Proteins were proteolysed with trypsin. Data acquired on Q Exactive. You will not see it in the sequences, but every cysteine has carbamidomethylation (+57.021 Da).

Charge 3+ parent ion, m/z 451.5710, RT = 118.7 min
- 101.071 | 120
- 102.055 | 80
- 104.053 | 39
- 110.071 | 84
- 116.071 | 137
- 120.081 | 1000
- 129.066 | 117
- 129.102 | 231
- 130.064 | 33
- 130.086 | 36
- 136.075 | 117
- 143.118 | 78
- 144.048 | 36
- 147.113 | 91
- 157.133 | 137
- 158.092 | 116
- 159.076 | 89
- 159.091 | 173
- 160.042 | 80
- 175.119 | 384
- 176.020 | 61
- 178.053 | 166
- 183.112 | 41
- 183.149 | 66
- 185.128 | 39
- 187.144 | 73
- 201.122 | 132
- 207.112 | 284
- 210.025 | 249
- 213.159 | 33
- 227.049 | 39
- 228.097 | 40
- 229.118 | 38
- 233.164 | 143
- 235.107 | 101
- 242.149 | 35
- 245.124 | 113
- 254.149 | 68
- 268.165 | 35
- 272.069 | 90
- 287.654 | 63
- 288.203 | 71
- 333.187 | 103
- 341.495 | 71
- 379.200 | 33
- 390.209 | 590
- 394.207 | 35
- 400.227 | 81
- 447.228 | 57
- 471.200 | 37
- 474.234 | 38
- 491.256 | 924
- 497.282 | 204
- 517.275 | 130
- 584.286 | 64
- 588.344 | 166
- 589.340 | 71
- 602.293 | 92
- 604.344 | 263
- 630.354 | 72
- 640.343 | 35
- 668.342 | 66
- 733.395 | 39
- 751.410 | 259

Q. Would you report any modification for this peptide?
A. No, there is none to report.

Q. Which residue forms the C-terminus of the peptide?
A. It is arginine (R).

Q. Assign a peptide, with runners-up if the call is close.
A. LAGCTVFITGASR (prob. 0.99)

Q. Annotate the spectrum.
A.
m/z 101.07: internal AG-CO
m/z 120.08: Imm-F
m/z 129.07: internal AG
m/z 157.13: a2
m/z 158.09: y1-NH3
m/z 159.08: internal TG
m/z 175.12: y1
m/z 183.11: internal TV-H2O
m/z 185.13: b2
m/z 201.12: internal TV
m/z 242.15: b3
m/z 245.12: y2-NH3
m/z 333.19: y3
m/z 390.21: y4
m/z 474.23: y5-NH3
m/z 491.26: y5
m/z 584.29: b6-H2O
m/z 602.29: b6
m/z 604.34: y6
m/z 733.40: y7-H2O
m/z 751.41: y7

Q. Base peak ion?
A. Assignment for m/z 120.081: Imm-F, i.e. the immonium ion of phenylalanine.

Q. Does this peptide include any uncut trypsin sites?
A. None present.